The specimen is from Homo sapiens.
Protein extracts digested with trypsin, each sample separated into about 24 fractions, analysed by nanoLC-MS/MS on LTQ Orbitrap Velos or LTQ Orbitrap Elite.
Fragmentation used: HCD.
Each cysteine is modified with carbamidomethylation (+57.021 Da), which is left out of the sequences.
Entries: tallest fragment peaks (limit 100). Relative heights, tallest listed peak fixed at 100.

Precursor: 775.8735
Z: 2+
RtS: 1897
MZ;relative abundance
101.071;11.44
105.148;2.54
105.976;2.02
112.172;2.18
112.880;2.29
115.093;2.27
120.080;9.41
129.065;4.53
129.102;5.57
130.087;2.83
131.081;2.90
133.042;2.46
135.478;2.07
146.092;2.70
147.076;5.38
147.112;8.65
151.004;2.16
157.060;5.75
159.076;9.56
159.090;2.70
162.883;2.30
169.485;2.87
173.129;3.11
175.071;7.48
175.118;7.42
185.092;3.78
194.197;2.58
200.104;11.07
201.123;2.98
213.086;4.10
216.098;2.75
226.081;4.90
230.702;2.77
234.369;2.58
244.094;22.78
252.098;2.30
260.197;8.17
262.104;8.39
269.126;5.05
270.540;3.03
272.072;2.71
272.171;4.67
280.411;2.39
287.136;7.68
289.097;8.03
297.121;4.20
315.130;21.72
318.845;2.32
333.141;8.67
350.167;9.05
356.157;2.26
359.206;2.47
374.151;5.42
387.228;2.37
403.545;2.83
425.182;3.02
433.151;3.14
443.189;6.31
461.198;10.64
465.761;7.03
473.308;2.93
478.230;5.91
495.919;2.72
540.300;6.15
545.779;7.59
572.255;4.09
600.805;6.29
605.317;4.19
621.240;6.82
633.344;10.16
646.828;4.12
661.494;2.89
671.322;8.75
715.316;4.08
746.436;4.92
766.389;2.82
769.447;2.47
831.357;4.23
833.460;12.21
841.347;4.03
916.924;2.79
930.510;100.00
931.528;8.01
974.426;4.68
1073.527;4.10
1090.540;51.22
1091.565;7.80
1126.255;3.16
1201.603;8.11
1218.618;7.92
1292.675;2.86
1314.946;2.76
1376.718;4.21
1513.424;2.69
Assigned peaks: 101.071 = imm. Q, 129.102 = y_1-H2O, 130.087 = y_1-NH3, 131.081 = SA-CO internal, 133.042 = imm. C(cam), 147.076 = a_2, 147.112 = y_1, 157.060 = b_2-H2O, 159.076 = SA internal, 173.129 = SL-CO internal, 175.071 = b_2, 185.092 = PS internal, 200.104 = AQ internal, 201.123 = SL internal, 244.094 = b_3-H2O, 260.197 = y_2, 262.104 = b_3, 269.126 = SAQ-H2O internal, 287.136 = SAQ internal, 289.097 = QC internal, 315.130 = b_4-H2O, 333.141 = b_4, 374.151 = CNV internal, 443.189 = b_5-H2O, 461.198 = b_5, 465.761 = y_8++, 473.308 = y_4, 545.779 = y_9++, 572.255 = PSLCN internal, 600.805 = y_10-H2O++, 621.240 = b_6, 633.344 = y_5, 671.322 = PSLCNV internal, 746.436 = y_6, 833.460 = y_7, 930.510 = y_8, 1073.527 = y_9-NH3, 1090.540 = y_9, 1218.618 = y_10
Best hit: SSSAQCPSLCNVLK
Probability: 99%
Modified residues: only the fixed ones
Theoretical neutral mass: 1549.7229 Da
Precursor error: +6.2 ppm
Bond coverage: 11 of 13
Protein: Thyroglobulin (TG, P01266)
Residues: 1140-1153
Protein's organism: Homo sapiens
Observed mass: 1549.732 Da
Residues the ladder does not order: N11-V12